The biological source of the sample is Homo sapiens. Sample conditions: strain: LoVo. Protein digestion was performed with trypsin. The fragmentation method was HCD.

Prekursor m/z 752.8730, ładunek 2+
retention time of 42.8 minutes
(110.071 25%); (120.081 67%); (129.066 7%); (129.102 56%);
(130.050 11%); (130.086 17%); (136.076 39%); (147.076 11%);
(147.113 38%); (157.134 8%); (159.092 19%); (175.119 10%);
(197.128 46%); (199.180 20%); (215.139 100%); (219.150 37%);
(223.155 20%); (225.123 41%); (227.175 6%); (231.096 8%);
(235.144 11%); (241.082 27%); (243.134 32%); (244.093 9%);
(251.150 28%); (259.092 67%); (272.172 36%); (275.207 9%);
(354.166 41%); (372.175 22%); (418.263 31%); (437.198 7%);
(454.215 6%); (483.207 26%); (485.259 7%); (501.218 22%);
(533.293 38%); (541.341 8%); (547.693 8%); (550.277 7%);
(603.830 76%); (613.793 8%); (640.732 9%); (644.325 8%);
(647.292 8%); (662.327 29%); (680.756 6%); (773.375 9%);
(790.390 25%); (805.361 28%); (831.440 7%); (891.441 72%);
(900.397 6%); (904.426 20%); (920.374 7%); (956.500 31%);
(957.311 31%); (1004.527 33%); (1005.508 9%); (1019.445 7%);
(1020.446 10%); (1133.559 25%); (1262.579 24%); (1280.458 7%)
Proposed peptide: EIEELTQEN[Deamidated]GTLK, 99%
Formula: C63H105N15O27
Precursor mass error: +0.7 ppm
Source protein: Centromere protein F (CENPF, P49454)
Protein's organism: Homo sapiens
Neutral mass: 1503.731 Da
Stretches of unproven order: E1-I2, G10-L12
Assignments:
- y1-H2O, 129.10
- y1-NH3, 130.09
- y1, 147.11
- a2, 215.14
- b2-H2O, 225.12
- internal EE-CO, 231.10
- internal EE-H2O, 241.08
- b2, 243.13
- internal EE, 259.09
- b3-H2O, 354.17
- b3, 372.18
- y4, 418.26
- b4-H2O, 483.21
- internal IEEL, 485.26
- b4, 501.22
- y5, 533.29
- y6-H2O, 644.33
- y6, 662.33
- y7-NH3, 773.38
- y7, 790.39
- y8, 891.44
- y9, 1004.53
- y10, 1133.56